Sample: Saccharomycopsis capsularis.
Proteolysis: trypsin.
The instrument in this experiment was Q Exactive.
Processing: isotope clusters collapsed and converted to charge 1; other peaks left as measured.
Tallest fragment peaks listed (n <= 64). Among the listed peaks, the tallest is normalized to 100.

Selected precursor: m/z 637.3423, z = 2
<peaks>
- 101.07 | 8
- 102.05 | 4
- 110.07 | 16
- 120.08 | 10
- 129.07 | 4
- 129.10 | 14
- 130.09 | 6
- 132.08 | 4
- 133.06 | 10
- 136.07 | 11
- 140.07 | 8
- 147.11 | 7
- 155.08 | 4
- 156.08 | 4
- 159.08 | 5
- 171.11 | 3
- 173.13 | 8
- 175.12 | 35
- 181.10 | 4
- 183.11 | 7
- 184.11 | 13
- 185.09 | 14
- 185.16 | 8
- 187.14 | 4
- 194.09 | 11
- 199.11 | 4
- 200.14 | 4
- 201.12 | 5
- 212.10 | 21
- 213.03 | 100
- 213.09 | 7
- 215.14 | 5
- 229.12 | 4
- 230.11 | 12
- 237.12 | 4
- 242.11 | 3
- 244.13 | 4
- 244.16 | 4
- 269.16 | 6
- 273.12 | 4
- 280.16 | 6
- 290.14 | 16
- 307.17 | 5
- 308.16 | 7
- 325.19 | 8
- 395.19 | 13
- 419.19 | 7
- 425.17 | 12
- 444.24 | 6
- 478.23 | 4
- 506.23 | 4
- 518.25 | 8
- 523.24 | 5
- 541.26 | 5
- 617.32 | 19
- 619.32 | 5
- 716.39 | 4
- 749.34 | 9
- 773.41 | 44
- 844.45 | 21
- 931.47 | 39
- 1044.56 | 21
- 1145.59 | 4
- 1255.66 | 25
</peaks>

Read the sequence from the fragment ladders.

The precursor, m/z 637.3423 with charge state 2+, has neutral mass 1272.670 Da.

y series | from C-terminus | start H2O + H+ (19.018):
y1 175.12: +156.10 = R
y2 290.14: +115.02 = D
y3 419.19: +129.05 = E
y4 518.25: +99.06 = V
y5 617.32: +99.07 = V
y6 716.39: +99.07 = V
y7 773.41: +57.02 = G
y8 844.45: +71.04 = A
y9 931.47: +87.02 = S
y10 1044.56: +113.09 = L/I
From the end of the y ladder to the whole peptide (MH+): 229.12 = maybe Q + T; order not shown

These steps get as far as (229.12 Da)LSAGVVVEDR, leaving the gaps open. L = Leu or Ile.

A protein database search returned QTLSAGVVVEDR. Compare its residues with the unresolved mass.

229.12 Da is QT, whose residues add up to 229.106.
The peptide's calculated mass is 1272.667 Da.

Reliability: 99%
Interpreted peaks:
y7: 773.41
y9: 931.47
y1: 175.12
b2-H2O: 212.10
y8: 844.45
y10: 1044.56
y5: 617.32
y2: 290.14
b2: 230.11
y4: 518.25
a1: 101.07
b3-H2O: 325.19
b2-NH3: 213.09
y3: 419.19
b6-NH3: 541.26
y2-NH3: 273.12
y6: 716.39
E immonium: 102.05